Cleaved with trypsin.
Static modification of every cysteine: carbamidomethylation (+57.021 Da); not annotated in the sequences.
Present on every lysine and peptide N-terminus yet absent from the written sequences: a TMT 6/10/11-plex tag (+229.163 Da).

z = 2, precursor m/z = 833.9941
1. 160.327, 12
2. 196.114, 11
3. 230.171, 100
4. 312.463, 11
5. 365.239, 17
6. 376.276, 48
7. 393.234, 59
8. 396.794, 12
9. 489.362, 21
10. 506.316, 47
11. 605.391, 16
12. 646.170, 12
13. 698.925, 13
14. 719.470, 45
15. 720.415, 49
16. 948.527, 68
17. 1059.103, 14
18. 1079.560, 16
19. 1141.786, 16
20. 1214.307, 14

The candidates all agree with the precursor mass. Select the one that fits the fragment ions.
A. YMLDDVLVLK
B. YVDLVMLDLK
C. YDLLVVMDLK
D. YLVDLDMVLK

Answer: D

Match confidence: very strong, 99%
Labelled peaks:
- 376.276: y1
- 489.362: y2
- 719.470: y4
- 393.234: b1
- 506.316: b2
- 605.391: b3
- 720.415: b4
- 948.527: b6
- 1079.560: b7
- 365.239: a1
- 230.171: whole tag